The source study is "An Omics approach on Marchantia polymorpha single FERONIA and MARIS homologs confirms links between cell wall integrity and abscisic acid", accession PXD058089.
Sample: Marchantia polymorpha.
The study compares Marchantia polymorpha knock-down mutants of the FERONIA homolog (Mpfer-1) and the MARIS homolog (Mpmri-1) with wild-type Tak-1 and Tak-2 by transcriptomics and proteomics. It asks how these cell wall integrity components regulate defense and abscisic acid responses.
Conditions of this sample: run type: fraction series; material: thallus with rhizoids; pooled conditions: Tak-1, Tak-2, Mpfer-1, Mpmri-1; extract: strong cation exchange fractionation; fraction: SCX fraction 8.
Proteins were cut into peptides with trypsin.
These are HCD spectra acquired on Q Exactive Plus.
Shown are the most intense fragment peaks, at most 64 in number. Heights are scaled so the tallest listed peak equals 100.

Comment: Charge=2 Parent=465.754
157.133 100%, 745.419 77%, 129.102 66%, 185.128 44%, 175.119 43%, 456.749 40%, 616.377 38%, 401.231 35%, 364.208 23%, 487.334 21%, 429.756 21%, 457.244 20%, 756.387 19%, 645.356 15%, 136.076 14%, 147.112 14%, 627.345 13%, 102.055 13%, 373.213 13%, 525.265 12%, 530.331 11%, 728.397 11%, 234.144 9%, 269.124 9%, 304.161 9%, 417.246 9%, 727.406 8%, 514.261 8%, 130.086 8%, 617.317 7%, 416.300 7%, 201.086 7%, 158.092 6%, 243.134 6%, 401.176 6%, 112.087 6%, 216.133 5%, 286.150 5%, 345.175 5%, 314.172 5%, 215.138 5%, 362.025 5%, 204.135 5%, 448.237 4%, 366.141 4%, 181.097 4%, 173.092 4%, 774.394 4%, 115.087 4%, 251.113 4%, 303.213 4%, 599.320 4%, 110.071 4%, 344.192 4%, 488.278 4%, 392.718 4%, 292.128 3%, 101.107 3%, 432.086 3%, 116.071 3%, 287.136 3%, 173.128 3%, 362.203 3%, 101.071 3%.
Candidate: ERDLLER
How sure: almost certain
Modified residues: none
Molecular formula: C38H67N13O14
Calculated mass: 929.4930 Da
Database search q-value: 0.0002
Neutral mass: 929.493 Da
Explained peaks: 175.119 = y1; 304.161 = y2; 417.246 = y3; 530.331 = y4; 645.356 = y5; 401.231 = y6^2; 286.150 = b2; 401.176 = b3; 514.261 = b4; 627.345 = b5; 314.172 = b5^2; 756.387 = b6; 158.092 = y1-NH3; 287.136 = y2-NH3; 392.718 = y6-NH3^2; 269.124 = b2-NH3; 102.055 = a1; 728.397 = a6; 456.749 = prec-H2O^2; 457.244 = prec-NH3^2; 112.087 = imm R-NH3